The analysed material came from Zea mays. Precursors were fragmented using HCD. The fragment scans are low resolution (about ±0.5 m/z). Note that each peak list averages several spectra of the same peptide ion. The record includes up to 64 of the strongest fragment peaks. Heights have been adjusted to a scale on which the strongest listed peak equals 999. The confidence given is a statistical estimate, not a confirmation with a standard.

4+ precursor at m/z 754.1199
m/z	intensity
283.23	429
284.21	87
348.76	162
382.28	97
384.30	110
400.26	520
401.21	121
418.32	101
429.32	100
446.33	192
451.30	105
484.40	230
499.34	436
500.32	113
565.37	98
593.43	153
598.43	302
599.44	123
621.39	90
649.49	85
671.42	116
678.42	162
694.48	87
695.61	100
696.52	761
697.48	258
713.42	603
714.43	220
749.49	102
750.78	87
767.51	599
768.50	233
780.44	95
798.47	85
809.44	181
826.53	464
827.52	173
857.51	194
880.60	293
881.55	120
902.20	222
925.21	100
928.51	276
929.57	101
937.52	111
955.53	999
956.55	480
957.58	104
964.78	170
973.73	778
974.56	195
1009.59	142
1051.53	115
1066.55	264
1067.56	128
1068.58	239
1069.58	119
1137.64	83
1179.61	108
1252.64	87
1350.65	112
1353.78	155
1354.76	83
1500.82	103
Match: DFHVVDIELPGQYFTDQEIAPDHTVK
Probability correct: 0.99
Modified residues: none | Chemical formula: C137H201N33O44 | Calculated mass: 3012.4505 Da | Share of listed intensity explained: 70% | Stretches of unproven order: D1-H3, G11-Q12, H23-K26
Interpreted peaks: y4 = 484.40 | y5 = 599.44 | y6 = 696.52 | y7 = 767.51 | y7++ = 384.30 | y8 = 880.60 | y9 = 1009.59 | y10 = 1137.64 | y11 = 1252.64 | y12 = 1353.78 | y13 = 1500.82 | y16++ = 925.21 | y17++ = 973.73 | y17+++ = 649.49 | b3 = 400.26 | b4 = 499.34 | b5 = 598.43 | b6 = 713.42 | b7 = 826.53 | b8 = 955.53 | b9 = 1068.58 | b12 = 1350.65 | y6-H2O = 678.42 | y7-H2O = 749.49 | b3-H2O = 382.28 | b8-H2O = 937.52 | a7 = 798.47 | b3 iso1 = 401.21 | b4 iso1 = 500.32 | y6 iso1 = 697.48 | b6 iso1 = 714.43 | y7 iso1 = 768.50 | b7 iso1 = 827.52 | b8 iso1 = 956.55 | b9 iso1 = 1069.58 | y12 iso1 = 1354.76